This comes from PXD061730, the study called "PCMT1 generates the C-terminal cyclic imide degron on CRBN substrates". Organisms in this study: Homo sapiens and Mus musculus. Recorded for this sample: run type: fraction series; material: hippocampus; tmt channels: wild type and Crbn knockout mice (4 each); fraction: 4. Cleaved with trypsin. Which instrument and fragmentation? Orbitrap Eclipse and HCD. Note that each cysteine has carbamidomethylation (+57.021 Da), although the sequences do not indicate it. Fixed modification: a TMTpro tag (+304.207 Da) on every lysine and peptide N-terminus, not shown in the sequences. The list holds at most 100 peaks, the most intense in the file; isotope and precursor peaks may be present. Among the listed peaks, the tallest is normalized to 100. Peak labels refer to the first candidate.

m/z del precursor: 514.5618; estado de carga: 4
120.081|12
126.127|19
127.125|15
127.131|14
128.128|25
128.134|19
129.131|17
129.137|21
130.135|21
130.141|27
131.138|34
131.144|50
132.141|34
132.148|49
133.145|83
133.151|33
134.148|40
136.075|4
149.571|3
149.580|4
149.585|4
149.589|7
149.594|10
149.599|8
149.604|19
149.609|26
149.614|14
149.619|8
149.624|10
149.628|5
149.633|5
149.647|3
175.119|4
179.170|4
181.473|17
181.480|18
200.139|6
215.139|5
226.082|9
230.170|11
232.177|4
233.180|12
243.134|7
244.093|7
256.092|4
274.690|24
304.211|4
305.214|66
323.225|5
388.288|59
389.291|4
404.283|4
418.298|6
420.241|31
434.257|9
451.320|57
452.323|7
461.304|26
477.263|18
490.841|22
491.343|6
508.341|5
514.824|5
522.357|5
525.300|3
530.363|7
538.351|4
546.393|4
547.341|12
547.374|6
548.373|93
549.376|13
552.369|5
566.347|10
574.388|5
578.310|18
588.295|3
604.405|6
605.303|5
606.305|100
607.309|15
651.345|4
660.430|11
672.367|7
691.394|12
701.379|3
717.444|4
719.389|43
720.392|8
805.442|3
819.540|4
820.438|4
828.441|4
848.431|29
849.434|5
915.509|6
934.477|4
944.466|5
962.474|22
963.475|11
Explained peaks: [(451.32, "y1"), (548.37, "y2"), (274.69, "y2 2+"), (490.84, "y3 2+"), (604.41, "y5 2+"), (420.24, "b1"), (477.26, "b2"), (606.31, "b3"), (719.39, "b4"), (848.43, "b5"), (962.47, "b6"), (530.36, "y2-H2O"), (588.30, "b3-H2O"), (701.38, "b4-H2O"), (944.47, "b6-H2O"), (578.31, "a3"), (691.39, "a4"), (820.44, "a5"), (934.48, "a6"), (215.14, "internal-EL-CO"), (226.08, "internal-EN-H2O"), (243.13, "internal-EL"), (244.09, "internal-EN"), (546.39, "internal-IK"), (305.21, "whole tag"), (126.13, "tag reporter"), (127.13, "tag reporter"), (127.13, "tag reporter"), (128.13, "tag reporter"), (128.13, "tag reporter"), (129.13, "tag reporter"), (129.14, "tag reporter"), (130.14, "tag reporter"), (130.14, "tag reporter"), (131.14, "tag reporter"), (131.14, "tag reporter"), (132.14, "tag reporter"), (132.15, "tag reporter"), (133.15, "tag reporter"), (133.15, "tag reporter"), (134.15, "tag reporter"), (452.32, "y1 isotope"), (491.34, "y3 2+ isotope"), (549.38, "y2 isotope"), (607.31, "b3 isotope"), (720.39, "b4 isotope"), (849.43, "b5 isotope"), (963.48, "b6 isotope")]
Best hit: N[Deamidated]GELENIKPK
Certainty: 99%
Modifications: deamidation on N1
Matched intensity: 72%
Backbone bonds with an ion: 9 of 9
Residues the ladder does not order: none